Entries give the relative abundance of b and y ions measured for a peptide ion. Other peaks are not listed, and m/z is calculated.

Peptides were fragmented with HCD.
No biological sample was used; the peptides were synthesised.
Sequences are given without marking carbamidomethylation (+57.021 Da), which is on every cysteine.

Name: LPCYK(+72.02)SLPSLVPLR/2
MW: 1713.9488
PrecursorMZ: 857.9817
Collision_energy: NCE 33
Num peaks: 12
175.119 23 y1+
211.144 26 b2+
288.203 2 y2+
385.256 36 y3+
484.324 8 y4+
597.408 2 y5+
684.440 3 y6+
781.493 100 y7+
894.577 23 y8+
981.609 68 y9+
1181.725 35 y10+
1344.789 35 y11+

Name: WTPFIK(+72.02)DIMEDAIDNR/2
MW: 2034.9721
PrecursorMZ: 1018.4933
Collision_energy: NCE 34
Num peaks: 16
175.119 58 y1+
288.134 9 b2+
289.162 100 y2+
404.189 21 y3+
517.273 10 y4+
588.310 52 y5+
703.337 30 y6+
832.380 23 y7+
874.930 14 y14++
963.420 65 y8+
1076.504 45 y9+
1191.531 80 y10+
1391.647 77 y11+
1504.731 46 y12+
1651.800 14 y13+
1748.852 14 y14+

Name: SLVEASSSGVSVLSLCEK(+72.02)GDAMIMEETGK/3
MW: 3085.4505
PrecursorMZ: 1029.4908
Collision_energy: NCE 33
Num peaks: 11
147.113 53 y1+
201.123 100 b2+
204.134 16 y2+
300.192 25 b3+
305.182 22 y3+
694.308 52 y6+
807.392 22 y7+
917.457 22 b10+
1009.469 26 y9+
1181.518 47 y11+
1329.619 60 y25++

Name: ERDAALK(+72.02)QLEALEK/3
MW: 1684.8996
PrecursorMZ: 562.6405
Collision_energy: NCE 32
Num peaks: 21
147.113 100 y1+
276.155 42 y2+
295.163 4 y5++
389.239 19 y3+
415.735 2 y7++
428.730 22 b7++
460.277 37 y4+
472.215 22 b4+
492.759 3 b8++
543.252 81 b5+
549.301 9 b9++
589.319 29 y5+
656.336 60 b6+
702.403 42 y6+
830.462 72 y7+
856.452 16 b7+
984.511 22 b8+
1030.578 2 y8+
1097.595 1 b9+
1214.699 1 y10+
1410.759 3 b12+

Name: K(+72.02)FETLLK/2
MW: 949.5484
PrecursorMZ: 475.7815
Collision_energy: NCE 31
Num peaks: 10
147.113 100 y1+
260.197 50 y2+
348.192 18 b2+
373.281 13 y3+
474.329 17 y4+
477.234 7 b3+
578.282 6 b4+
603.371 50 y5+
691.366 6 b5+
750.440 59 y6+

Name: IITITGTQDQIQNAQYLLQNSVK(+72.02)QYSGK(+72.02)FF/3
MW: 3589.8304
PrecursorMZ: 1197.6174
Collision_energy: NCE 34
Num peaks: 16
166.086 24 y1+
227.175 53 b2+
313.155 100 y2+
328.223 55 b3+
441.307 7 b4+
513.271 10 y3+
542.355 16 b5+
700.424 8 b7+
820.388 5 y6+
828.483 6 b8+
943.509 12 b9+
948.446 4 y7+
1071.568 24 b10+
1184.652 17 b11+
1312.711 8 b12+
1497.791 15 b14+

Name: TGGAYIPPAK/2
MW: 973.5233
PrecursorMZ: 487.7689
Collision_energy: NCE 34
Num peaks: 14
147.113 25 y1+
159.076 42 b2+
216.098 70 b3+
218.150 20 y2+
287.135 10 b4+
315.203 16 y3+
412.255 100 y4+
450.198 3 b5+
525.340 12 y5+
660.335 11 b7+
688.403 7 y6+
759.440 4 y7+
816.461 6 y8+
873.483 90 y9+

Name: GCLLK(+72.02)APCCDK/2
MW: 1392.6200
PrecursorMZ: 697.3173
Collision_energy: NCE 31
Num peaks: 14
147.113 100 y1+
218.059 1 b2+
331.143 24 b3+
340.131 6 y5++
422.170 1 y3+
444.228 21 b4+
475.707 3 y7++
532.249 10 y8++
566.751 6 b9++
812.433 3 b7+
950.407 2 y7+
1063.491 2 y8+
1132.495 3 b9+
1176.575 22 y9+